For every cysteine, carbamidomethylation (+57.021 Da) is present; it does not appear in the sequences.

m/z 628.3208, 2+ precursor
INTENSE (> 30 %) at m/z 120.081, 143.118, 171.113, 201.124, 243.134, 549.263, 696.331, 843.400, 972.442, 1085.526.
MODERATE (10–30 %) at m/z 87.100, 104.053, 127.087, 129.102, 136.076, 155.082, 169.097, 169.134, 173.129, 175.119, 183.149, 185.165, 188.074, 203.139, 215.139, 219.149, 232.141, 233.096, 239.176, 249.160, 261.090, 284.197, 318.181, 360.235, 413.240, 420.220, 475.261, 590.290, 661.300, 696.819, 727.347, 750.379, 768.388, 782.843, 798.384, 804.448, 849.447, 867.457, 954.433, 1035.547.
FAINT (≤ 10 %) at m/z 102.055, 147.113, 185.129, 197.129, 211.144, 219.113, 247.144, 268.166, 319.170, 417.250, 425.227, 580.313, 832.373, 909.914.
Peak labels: 175.119 [y1 +R]; 232.141 [y2 +G]; 319.170 [y3 +S]; 420.220 [y4 +T]; 549.263 [y5 +E]; 696.331 [y6 +F]; 843.400 [y7 +F]; 972.442 [y8 +E]; 1085.526 [y9 +L]; 171.113 [b2 +AV]; 284.197 [b3 +L]; 413.240 [b4 +E]; 954.433 [y8-18]; 143.118 [a2]; 215.139 [internal LE-28]; 243.134 [internal LE]; 102.055 [Imm-E]; 120.081 [Imm-F]
Rank 1: AVLEFFETSGR (99%)
Chemical formula: C57H86N14O18
Mass error: +2.1 ppm
Observed mass: 1254.627 Da
Order not fixed by the main ion series: A1-V2

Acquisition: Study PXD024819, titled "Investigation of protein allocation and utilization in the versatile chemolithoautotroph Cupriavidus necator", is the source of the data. The sample analysed here came from Cupriavidus necator H16. The digestion used trypsin. Measured on Q Exactive HF (HCD).